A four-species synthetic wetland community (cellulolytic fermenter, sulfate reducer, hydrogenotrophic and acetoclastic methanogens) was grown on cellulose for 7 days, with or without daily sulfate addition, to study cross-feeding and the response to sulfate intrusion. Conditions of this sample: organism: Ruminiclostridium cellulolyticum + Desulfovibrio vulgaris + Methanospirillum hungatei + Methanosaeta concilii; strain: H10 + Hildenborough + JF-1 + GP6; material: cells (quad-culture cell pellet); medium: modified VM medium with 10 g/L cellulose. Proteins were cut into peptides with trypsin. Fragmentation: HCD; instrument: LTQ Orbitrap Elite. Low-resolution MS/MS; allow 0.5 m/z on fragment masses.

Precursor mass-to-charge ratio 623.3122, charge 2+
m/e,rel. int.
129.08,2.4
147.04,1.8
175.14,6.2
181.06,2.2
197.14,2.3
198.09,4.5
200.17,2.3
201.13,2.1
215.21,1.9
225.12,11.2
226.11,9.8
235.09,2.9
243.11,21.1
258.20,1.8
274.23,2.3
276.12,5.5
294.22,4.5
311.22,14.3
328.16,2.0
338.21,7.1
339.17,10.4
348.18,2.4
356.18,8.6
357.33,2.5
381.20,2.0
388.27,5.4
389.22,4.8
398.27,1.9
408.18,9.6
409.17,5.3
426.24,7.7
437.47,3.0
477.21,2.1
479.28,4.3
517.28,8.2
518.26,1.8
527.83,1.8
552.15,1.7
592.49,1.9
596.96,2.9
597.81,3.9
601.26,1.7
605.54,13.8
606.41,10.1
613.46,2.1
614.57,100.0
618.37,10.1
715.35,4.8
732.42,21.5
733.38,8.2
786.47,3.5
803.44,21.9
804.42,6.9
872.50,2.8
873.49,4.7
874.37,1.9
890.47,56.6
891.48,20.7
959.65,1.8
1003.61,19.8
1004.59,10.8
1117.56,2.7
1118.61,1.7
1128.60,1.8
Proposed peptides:
1. QNISANTENVR (confidence 0.99)
Share of listed intensity explained: 74% | Backbone bonds with an ion: 10 of 10 | Protein: AAA ATPase central domain protein (Ccel_1499, B8I225) | Residues the ladder does not order: none
What each peak is: [(175.14, "y1+"), (225.12, "b2-H2O+"), (243.11, "b2+"), (274.23, "y2+"), (328.16, "a3+"), (338.21, "b3-H2O+"), (339.17, "b3-NH3+"), (356.18, "b3+"), (357.33, "b3+ isotope"), (388.27, "y3+"), (426.24, "b4-NH3+"), (517.28, "y4+"), (518.26, "y4+ isotope"), (614.57, "p-H2O++"), (618.37, "y5+"), (715.35, "y6-NH3+"), (732.42, "y6+"), (733.38, "y6+ isotope"), (786.47, "y7-NH3+"), (803.44, "y7+"), (804.42, "y7+ isotope"), (872.50, "y8-H2O+"), (873.49, "y8-NH3+"), (874.37, "y8-NH3+ isotope"), (890.47, "y8+"), (891.48, "y8+ isotope"), (1003.61, "y9+"), (1004.59, "y9+ isotope"), (1117.56, "y10+"), (1118.61, "y10+ isotope")]